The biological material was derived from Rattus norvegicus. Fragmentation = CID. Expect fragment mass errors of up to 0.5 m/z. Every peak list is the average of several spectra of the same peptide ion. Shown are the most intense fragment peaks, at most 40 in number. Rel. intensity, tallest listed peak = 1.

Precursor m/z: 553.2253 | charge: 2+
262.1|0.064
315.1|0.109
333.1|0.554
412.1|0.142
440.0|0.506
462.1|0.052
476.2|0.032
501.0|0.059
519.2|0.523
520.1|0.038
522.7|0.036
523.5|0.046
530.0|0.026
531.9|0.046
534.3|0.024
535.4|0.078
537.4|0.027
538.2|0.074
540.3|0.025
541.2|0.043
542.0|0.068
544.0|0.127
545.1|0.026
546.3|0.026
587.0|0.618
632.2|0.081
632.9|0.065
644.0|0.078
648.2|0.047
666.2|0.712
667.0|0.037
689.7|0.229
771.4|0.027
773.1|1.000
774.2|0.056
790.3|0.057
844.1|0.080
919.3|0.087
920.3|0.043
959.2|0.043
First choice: Q[-17.0265]NDVFGEADQ
Assignment confidence: 99%
PTMs: cyclisation to pyroglutamate on Q1 | Chemical formula: C46H64N12O20 | Monoisotopic mass: 1104.4360 Da | Explained intensity: 80% | Residues the ladder does not order: Q1-V4
Interpreted peaks: 262.1 y(2), 315.1 y(3)-H2O, 333.1 y(3), 412.1 a(4), 440.0 b(4), 462.1 y(4), 501.0 y(5)-H2O, 519.2 y(5), 520.1 y(5)+i, 544.0 p-H2O²⁺, 587.0 b(5), 644.0 b(6), 648.2 y(6)-H2O, 666.2 y(6), 773.1 b(7), 774.2 b(7)+i, 844.1 b(8), 959.2 b(9)